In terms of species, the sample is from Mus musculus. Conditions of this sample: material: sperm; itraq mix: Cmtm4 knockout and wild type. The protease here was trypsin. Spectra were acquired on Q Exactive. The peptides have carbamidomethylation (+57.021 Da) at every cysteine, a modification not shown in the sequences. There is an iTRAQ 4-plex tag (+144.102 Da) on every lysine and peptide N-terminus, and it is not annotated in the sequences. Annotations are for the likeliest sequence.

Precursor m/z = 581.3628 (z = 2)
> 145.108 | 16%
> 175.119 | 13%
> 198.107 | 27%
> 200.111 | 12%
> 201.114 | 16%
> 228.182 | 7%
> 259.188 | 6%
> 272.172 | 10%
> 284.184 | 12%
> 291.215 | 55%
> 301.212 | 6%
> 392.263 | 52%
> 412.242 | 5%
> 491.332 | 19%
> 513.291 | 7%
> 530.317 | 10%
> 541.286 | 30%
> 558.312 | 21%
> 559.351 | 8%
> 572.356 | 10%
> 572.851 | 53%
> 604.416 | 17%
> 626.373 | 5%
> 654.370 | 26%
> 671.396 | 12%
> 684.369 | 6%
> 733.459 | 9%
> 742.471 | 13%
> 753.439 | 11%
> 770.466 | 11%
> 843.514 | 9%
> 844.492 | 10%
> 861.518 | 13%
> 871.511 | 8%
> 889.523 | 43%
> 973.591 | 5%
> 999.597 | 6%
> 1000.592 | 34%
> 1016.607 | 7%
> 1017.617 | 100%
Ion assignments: 291.215: y1, 392.263: y2, 491.332: y3, 604.416: y4, 733.459: y5, 861.518: y6, 301.212: b1, 558.312: b3, 671.396: b4, 770.466: b5, 871.511: b6, 843.514: y6-H2O, 844.492: y6-NH3, 412.242: b2-NH3, 541.286: b3-NH3, 654.370: b4-NH3, 753.439: b5-NH3, 530.317: a3, 742.471: a5, 572.356: prec-H2O++, 572.851: prec-NH3++, 145.108: intact tag
Possible sequences:
* RQELVTK: firm, 99%
Molecular formula: C45[13C]6H92N14[15N]2O14; Cleavages seen: 6 of 6; From protein: Dolichyl-diphosphooligosaccharide--protein glycosyltransferase subunit 1 (Rpn1, Q91YQ5); Residues: 594-600; Species: Mus musculus; Measured neutral mass: 1160.711 Da; Order not shown by the fragments: none